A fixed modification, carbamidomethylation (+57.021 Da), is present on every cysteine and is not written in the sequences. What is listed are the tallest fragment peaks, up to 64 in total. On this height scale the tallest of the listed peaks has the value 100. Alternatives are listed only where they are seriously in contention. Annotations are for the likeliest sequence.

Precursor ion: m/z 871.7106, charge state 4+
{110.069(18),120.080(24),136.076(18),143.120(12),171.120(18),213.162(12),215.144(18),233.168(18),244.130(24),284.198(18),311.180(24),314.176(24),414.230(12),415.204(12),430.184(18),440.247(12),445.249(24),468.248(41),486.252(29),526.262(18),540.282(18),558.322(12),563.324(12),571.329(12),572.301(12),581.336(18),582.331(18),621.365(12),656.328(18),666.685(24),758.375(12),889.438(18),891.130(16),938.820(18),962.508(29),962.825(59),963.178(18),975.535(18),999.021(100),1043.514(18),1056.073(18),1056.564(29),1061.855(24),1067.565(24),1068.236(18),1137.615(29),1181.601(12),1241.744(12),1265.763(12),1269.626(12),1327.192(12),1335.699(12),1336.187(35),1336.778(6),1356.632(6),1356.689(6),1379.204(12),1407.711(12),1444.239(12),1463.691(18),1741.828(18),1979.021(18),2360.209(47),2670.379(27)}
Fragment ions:
y4 445.249
y11 1241.744
y11(2+) 621.365
y19(2+) 999.021
y22 +SYL 2360.209
y25 +PNV 2670.379
y25(2+) 1335.699
y26(2+) +S 1379.204
y27(2+) +G 1407.711
y27(3+) 938.820
y28(3+) +A 962.508
b3 +EIA 314.176
b5 +AT 486.252
y19-H2O 1979.021
y25-NH3(2+) 1327.192
b5-H2O 468.248
b6-H2O 581.336
b14-H2O 1356.689
AAT internal 244.130
Imm-Y 136.076
Rank 1: EIAATLAGSPNVSYLPGGGKDEDQKNSLLLNVGR
Confidence: 90%
Modifications: none
Precursor error: +3.7 ppm
Bond coverage: 10 of 33
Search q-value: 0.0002
Order not fixed by the main ion series: E1-A3, A4-T5, P10-V12, S13-L15, P16-D23, Q24-L30, N31-R34

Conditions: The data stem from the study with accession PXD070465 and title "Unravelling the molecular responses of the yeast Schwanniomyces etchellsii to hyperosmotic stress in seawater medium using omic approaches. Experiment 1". Sample details: organism: Schwanniomyces etchellsii; strain: CECT 11406; material: yeast cells. The peptides come from proteins digested with trypsin. Which instrument? TripleTOF 6600+.